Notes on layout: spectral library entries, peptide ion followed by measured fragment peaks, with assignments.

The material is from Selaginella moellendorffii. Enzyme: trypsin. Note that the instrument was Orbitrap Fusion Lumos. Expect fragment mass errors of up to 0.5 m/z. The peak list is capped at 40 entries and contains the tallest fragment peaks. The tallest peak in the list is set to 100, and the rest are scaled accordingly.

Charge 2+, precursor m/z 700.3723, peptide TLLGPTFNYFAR
508.45, 16 "y8²⁺"
536.89, 19 "y9²⁺"
556.51, 7 "y4"
584.56, 13
593.55, 100 "y10²⁺"
594.45, 10
626.01, 6
643.64, 6
654.26, 29
654.98, 8
662.92, 11
670.53, 14 "y5"
672.42, 11
674.92, 7
678.67, 9
680.09, 8
681.39, 10
682.53, 29
687.98, 11
688.70, 22
690.22, 8
691.27, 30 "prec-H2O²⁺"
692.06, 16
775.49, 20
776.55, 9
792.45, 6
809.62, 6
816.85, 7
817.64, 7 "y6"
908.83, 6
918.73, 12 "y7"
929.96, 24
964.73, 12
1015.70, 60 "y8"
1016.74, 21 "y8 13C"
1072.70, 55 "y9"
1073.76, 28 "y9 13C"
1112.66, 6
1185.84, 13 "y10"
1186.87, 8 "y10 13C"
Confidence: 99%

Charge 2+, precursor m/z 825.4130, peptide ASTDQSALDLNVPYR
435.34, 91 "y3"
534.35, 19 "y4"
647.56, 11
648.61, 34 "y5"
717.72, 12
735.59, 14
757.80, 11
761.62, 28 "y6"
762.69, 16 "y6 13C"
773.80, 13
788.86, 16
789.64, 12
791.40, 13
792.54, 13
797.63, 11
798.67, 22
800.66, 14
802.77, 29
803.82, 15
804.95, 21
806.84, 38
807.88, 65
808.66, 16
813.20, 43
814.49, 21
815.84, 22
816.73, 34 "prec-H2O²⁺"
818.69, 15
876.63, 44 "y7"
989.81, 19 "y8"
990.86, 14 "y8 13C"
1002.66, 15 "b10"
1060.78, 22 "y9"
1115.85, 14
1117.84, 13
1147.87, 26 "y10"
1197.91, 27
1198.89, 16
1215.82, 100 "b12"
1216.85, 33 "b12 13C"
Confidence: 99%